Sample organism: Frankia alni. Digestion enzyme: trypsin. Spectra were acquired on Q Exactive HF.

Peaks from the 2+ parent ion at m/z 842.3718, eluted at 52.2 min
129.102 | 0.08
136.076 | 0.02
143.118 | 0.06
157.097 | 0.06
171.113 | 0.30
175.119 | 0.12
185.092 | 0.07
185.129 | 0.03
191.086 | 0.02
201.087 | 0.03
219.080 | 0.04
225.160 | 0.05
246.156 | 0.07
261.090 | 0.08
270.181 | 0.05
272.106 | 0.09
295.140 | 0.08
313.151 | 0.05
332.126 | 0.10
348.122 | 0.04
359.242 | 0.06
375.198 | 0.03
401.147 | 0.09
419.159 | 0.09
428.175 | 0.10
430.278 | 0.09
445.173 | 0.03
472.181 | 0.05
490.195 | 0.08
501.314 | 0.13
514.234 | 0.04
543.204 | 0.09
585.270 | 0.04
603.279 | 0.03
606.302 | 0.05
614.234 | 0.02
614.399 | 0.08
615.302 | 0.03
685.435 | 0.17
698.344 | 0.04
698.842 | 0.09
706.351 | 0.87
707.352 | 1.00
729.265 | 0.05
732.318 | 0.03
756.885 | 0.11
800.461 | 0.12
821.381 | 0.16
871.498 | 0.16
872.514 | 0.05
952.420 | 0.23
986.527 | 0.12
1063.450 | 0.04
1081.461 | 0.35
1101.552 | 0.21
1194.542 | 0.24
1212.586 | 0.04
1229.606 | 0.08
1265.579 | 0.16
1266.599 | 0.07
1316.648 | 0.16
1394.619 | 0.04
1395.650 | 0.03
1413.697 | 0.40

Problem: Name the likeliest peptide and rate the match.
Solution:
* ASMEALEMDPSFAER (prob. 99%)

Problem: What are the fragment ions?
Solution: y1 = 175.12; y3 = 375.20; y6 = 706.35; y7 = 821.38; y8 = 952.42; y9 = 1081.46; y10 = 1194.54; y11 = 1265.58; y12 = 1394.62; b4 = 419.16; b5 = 490.20; b6 = 603.28; b7 = 732.32; y9-H2O = 1063.45; b3-H2O = 272.11; b4-H2O = 401.15; b5-H2O = 472.18; b6-H2O = 585.27; int(MEA) = 332.13; int(SME) = 348.12
Probable co-eluting peptide: VAVPSQDDADALAAIAR/2 at m/z 841.94, with b2 = 171.11; y2 = 246.16; b3 = 270.18; y3 = 359.24; y4 = 430.28; y5 = 501.31; y6 = 614.40; y7 = 685.44; y8 = 800.46; y9 = 871.50; y10 = 986.53; y11 = 1101.55; y12 = 1229.61; y13 = 1316.65; y14 = 1413.70